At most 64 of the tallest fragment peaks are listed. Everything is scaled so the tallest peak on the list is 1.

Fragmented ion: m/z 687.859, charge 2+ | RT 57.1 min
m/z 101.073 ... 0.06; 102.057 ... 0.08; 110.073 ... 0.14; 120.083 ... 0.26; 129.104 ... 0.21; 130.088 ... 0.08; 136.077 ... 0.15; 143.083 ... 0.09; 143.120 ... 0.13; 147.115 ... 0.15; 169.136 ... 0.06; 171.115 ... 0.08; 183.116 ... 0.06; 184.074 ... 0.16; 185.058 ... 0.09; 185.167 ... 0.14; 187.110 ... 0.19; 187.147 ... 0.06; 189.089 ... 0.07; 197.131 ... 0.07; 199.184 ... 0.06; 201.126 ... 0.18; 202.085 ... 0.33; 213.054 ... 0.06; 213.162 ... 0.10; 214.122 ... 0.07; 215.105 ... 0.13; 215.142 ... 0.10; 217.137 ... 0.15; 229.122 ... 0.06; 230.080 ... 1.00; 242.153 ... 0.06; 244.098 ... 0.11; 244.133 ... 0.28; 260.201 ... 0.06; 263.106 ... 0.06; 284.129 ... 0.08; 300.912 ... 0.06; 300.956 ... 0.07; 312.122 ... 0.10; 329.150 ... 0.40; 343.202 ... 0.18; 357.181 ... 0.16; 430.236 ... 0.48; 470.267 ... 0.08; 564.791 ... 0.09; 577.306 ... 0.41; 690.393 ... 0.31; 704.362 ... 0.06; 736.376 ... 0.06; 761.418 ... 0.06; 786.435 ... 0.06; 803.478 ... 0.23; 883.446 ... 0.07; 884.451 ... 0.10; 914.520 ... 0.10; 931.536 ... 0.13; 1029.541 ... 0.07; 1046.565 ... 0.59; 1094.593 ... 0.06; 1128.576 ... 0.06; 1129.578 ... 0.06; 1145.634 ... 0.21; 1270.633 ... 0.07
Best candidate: NDVDQLLFSVD[-18.0106]K
Match confidence: very likely
Bond coverage: 10 of 11
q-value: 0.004
Precursor neutral mass: 1373.703 Da
Residues the ladder does not order: N1-D2
Fragment ions:
  101.073 Q immonium
  120.083 F immonium
  129.104 y1-H2O
  130.088 y1-NH3
  147.115 y1
  187.110 internal SV
  202.085 a2
  213.054 b2-NH3
  215.105 internal DV
  230.080 b2
  242.153 internal QL
  244.098 internal DQ
  244.133 y2
  284.129 internal SVD[-18.0106]
  312.122 b3-NH3
  329.150 b3
  343.202 y3
  357.181 internal DQL
  430.236 y4
  470.267 internal DQLL
  577.306 y5
  690.393 y6
  803.478 y7
  931.536 y8
  1029.541 y9-NH3
  1046.565 y9
  1145.634 y10

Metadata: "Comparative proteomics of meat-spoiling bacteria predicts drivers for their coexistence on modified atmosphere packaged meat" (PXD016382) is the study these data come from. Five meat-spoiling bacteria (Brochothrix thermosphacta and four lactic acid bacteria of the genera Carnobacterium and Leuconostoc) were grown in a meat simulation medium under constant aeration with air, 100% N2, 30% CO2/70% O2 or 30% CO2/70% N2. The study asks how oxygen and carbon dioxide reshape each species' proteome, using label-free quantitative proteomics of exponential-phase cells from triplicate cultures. Sample conditions: material: bacterial cells; medium: meat simulation medium; time: exponential growth phase. The digesting enzyme was trypsin. Fragmentation by HCD; spectra measured on Q Exactive HF-X.